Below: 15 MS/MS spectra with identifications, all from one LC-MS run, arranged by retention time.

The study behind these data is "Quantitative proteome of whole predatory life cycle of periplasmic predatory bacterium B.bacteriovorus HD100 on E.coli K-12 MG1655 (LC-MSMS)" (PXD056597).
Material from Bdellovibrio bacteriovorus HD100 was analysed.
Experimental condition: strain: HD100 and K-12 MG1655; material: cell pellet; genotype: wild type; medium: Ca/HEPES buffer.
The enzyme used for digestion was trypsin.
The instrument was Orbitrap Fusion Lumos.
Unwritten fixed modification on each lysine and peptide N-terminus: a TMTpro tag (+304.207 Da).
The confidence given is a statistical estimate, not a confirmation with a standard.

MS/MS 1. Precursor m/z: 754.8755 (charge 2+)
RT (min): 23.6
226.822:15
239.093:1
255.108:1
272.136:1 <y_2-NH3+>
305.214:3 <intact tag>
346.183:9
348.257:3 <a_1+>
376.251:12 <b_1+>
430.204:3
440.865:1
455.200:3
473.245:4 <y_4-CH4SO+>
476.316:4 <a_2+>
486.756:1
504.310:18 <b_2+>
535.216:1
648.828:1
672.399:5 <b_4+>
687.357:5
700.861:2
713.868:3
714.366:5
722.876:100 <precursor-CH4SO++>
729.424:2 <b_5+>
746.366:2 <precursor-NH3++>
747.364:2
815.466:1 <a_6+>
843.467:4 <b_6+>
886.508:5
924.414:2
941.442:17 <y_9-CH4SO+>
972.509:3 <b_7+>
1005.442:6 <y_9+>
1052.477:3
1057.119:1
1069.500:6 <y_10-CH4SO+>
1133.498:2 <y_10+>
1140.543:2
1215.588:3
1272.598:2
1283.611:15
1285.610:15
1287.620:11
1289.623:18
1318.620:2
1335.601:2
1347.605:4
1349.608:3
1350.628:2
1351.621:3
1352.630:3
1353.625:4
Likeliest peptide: AQPAGNETM(ox)NR, 0.99
Matched intensity: 55%

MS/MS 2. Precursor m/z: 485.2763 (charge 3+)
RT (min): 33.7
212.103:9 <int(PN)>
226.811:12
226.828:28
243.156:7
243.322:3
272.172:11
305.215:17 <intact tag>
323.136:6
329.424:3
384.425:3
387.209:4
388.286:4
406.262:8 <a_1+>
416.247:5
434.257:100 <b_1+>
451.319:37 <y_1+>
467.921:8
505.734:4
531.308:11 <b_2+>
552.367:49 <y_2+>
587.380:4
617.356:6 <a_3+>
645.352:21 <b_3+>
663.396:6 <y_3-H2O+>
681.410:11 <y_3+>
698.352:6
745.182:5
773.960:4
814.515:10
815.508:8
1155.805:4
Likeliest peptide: EPNQETK, 0.99
Matched intensity: 66%

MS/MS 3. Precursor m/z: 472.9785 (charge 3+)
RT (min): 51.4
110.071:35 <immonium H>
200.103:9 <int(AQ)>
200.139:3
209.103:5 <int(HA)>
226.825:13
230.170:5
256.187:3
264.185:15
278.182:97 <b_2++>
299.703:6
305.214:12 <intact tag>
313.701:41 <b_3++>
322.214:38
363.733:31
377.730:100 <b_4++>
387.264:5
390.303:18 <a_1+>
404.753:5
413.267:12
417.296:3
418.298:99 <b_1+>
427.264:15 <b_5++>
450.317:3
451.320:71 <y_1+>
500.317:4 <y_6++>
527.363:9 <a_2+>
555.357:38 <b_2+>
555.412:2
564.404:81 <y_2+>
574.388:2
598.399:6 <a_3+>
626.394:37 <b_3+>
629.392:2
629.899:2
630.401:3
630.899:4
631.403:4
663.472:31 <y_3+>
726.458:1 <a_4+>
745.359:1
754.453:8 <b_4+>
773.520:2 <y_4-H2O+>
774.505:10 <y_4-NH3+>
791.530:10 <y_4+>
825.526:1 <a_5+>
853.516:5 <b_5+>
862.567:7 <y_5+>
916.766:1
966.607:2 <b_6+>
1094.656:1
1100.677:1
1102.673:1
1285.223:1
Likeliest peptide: IHAQVLK, 0.99
Matched intensity: 82%

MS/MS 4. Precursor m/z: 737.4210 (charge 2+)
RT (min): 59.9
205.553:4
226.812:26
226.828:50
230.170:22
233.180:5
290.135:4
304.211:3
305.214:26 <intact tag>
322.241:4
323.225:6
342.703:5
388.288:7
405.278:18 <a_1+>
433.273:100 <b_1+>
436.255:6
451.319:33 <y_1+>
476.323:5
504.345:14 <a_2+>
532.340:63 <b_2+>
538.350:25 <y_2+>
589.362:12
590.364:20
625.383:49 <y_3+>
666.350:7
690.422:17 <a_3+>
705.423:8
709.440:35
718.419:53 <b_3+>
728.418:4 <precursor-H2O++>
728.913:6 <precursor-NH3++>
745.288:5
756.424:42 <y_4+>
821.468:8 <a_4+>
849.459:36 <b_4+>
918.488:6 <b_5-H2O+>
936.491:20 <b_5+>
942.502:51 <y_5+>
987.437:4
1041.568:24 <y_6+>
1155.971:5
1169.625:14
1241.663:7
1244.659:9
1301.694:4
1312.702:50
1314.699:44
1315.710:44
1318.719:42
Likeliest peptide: QVWMSSK, 0.99
Matched intensity: 56%

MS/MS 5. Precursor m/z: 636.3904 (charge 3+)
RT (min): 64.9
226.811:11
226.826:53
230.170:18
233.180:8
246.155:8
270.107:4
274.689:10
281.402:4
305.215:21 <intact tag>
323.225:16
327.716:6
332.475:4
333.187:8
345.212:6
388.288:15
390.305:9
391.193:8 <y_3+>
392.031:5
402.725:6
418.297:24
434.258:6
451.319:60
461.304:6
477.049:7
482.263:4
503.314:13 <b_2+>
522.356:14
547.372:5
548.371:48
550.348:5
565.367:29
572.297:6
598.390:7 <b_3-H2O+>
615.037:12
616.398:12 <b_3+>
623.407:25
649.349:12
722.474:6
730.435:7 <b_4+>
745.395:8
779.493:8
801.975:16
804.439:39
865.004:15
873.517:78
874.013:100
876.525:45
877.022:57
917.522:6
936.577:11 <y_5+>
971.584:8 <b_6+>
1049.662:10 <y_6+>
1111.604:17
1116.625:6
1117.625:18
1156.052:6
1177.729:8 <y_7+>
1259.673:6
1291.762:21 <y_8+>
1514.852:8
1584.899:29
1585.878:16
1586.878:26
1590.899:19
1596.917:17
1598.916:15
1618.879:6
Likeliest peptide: PTINQLIKSER, 0.90
Matched intensity: 11%

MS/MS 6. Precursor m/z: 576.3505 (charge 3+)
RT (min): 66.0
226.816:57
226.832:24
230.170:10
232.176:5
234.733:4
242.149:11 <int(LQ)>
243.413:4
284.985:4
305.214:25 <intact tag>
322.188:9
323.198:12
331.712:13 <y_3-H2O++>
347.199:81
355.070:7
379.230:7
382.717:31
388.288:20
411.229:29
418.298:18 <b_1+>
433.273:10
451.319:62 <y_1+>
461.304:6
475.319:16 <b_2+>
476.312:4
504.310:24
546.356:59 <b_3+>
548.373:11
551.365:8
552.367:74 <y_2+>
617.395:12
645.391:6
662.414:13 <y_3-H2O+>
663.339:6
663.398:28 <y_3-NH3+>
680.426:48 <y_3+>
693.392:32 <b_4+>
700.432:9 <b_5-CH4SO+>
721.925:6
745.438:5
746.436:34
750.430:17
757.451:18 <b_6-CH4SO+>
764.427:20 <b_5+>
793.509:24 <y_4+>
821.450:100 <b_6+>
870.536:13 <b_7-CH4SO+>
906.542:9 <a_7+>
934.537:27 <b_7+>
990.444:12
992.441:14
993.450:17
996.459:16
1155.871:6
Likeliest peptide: IGAM(ox)AGILQTK, 0.99
Matched intensity: 55%

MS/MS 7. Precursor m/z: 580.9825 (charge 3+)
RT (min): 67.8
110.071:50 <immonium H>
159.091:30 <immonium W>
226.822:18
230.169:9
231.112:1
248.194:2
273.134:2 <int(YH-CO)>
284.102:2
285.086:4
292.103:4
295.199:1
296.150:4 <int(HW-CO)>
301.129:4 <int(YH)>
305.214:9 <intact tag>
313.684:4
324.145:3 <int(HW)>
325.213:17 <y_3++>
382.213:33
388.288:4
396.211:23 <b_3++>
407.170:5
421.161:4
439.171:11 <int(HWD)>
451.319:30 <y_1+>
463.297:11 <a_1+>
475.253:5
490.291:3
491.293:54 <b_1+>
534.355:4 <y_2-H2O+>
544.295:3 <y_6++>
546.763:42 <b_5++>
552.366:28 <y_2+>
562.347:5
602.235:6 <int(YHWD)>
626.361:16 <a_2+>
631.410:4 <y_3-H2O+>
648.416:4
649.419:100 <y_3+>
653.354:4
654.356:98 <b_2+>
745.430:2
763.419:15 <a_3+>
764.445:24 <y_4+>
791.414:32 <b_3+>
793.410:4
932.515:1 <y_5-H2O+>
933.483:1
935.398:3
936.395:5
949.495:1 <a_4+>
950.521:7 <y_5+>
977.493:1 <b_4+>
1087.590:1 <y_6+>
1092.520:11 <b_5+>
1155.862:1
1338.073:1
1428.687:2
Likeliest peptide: WYHWDPTK, 0.99
Matched intensity: 83%

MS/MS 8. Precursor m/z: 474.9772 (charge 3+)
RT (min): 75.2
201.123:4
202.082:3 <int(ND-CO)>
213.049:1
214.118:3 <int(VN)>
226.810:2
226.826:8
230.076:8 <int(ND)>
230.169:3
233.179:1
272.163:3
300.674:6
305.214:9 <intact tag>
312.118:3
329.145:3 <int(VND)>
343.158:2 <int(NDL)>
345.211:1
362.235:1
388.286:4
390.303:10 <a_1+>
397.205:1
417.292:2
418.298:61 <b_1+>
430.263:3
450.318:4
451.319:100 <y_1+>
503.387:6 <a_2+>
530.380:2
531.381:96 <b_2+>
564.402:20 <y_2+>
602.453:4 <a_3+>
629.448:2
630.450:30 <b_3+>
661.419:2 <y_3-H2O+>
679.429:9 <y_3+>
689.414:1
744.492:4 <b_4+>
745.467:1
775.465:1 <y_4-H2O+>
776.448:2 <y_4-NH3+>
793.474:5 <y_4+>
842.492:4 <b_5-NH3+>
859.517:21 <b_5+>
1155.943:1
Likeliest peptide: LLVNDLK, 0.99
Matched intensity: 88%

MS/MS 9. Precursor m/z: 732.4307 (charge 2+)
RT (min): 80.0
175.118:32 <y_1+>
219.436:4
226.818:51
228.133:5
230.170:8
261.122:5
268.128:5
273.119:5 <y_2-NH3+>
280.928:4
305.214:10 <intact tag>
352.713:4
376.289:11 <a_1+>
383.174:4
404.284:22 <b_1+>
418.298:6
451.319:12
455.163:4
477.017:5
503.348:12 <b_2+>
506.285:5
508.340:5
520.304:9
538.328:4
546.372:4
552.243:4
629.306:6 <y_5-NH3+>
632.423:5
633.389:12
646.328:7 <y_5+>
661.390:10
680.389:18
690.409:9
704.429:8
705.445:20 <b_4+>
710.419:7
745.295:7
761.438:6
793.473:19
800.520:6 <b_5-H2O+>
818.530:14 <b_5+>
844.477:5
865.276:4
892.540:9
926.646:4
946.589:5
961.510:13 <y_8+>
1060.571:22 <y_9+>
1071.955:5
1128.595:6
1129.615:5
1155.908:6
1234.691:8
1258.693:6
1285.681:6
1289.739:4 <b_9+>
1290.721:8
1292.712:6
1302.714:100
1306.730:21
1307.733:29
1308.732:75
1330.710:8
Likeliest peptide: VVTTLWAVDR, 0.98
Matched intensity: 25%

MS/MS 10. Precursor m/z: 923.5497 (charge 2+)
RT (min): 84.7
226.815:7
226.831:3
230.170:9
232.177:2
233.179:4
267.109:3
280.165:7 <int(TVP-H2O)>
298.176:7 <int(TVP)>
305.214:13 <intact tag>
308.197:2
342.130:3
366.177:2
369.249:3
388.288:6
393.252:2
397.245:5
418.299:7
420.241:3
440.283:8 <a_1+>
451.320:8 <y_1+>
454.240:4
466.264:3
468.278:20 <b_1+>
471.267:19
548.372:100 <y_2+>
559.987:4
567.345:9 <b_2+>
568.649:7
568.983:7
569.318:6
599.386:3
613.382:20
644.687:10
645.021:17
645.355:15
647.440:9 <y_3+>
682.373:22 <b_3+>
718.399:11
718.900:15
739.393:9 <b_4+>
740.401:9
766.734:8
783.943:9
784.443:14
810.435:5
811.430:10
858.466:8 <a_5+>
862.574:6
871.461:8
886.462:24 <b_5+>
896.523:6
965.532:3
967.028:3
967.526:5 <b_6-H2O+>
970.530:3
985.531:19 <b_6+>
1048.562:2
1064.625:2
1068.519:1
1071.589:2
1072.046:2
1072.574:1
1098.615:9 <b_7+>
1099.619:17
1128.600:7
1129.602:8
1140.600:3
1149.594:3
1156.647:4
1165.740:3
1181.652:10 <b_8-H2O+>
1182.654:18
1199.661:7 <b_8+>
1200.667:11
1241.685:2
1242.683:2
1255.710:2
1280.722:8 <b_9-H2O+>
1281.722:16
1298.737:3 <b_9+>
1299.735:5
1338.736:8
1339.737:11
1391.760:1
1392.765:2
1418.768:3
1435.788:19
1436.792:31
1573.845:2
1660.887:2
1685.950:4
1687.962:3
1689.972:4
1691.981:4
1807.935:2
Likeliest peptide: YVDGFVLTVPK, 0.99
Matched intensity: 38%

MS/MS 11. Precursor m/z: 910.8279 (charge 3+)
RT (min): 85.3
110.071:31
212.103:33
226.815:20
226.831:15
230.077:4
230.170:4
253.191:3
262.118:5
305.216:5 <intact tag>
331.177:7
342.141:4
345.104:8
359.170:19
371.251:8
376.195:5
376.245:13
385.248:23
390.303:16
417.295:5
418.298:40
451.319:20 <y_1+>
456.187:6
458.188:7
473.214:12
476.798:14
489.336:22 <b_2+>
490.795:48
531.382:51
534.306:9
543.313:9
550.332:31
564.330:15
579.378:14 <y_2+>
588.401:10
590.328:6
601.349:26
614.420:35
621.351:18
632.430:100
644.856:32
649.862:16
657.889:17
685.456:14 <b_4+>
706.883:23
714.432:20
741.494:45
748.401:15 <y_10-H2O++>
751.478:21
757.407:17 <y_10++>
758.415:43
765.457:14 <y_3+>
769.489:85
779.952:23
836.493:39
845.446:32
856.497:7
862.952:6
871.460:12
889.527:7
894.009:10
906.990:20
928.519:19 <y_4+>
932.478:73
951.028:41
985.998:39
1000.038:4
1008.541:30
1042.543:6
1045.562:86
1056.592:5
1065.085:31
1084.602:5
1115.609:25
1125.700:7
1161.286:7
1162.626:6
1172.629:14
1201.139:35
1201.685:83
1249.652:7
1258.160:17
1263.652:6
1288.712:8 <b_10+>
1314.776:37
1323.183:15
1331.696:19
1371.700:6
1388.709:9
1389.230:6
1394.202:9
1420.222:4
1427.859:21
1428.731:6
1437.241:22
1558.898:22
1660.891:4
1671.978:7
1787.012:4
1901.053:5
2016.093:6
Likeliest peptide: ALPVTDTTNAWGASIYWQK, 0.90
Matched intensity: 7%

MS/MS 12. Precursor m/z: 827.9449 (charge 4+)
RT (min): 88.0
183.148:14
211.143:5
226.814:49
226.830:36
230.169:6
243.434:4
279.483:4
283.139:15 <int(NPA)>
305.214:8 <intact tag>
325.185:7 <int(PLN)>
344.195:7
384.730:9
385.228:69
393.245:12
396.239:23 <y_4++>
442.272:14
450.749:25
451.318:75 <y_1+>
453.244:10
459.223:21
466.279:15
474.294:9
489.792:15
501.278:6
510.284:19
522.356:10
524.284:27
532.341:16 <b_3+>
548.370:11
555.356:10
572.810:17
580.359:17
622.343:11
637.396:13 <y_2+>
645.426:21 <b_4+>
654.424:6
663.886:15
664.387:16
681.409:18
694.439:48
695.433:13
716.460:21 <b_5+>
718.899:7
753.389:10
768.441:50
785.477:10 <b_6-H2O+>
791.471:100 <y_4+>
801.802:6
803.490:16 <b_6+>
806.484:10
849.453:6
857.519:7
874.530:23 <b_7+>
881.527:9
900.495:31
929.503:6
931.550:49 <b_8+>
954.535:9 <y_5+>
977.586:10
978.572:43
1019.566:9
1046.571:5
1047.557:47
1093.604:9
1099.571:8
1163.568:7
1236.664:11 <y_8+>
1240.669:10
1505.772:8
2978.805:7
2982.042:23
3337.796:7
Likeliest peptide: GIGLASAGPLNAETGTLMNPANYPGWK, 0.90
Matched intensity: 32%

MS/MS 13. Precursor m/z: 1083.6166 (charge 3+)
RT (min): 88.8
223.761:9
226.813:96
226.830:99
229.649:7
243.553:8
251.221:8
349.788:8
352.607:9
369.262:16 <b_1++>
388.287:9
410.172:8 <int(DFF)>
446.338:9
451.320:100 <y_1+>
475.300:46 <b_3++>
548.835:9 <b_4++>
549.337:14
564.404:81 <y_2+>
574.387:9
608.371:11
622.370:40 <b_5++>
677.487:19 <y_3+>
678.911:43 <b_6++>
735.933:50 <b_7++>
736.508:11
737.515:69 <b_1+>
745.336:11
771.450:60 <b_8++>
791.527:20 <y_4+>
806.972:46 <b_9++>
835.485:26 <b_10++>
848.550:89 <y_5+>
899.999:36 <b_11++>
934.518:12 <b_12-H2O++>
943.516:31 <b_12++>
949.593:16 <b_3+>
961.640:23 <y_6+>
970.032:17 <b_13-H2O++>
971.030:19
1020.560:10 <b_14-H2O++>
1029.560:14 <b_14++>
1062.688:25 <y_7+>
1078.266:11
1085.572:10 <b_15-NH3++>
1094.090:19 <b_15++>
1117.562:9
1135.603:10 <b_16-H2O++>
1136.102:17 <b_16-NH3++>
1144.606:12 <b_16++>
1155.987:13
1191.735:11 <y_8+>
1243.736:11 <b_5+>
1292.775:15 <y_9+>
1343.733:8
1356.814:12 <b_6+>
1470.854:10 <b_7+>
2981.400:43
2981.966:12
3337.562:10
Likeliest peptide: KPDFFLNAAGESATETIGNIIK, 0.99
Matched intensity: 70%

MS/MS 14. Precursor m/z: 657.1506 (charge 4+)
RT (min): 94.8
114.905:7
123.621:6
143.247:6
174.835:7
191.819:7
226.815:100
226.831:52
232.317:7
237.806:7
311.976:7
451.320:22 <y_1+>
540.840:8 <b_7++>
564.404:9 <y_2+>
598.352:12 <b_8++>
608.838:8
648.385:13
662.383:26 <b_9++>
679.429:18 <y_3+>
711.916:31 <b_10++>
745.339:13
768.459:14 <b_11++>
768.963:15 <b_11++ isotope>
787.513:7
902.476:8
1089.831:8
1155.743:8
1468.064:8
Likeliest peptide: VILVDHVDQVLINALDIK, 0.90
Matched intensity: 36%

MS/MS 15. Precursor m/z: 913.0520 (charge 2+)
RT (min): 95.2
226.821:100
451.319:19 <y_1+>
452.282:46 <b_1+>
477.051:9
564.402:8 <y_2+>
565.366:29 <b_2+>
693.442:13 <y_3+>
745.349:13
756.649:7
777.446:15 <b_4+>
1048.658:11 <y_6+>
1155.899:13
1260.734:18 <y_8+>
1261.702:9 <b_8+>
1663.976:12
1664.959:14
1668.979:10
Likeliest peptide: FLPDLLEELK, 0.99
Matched intensity: 49%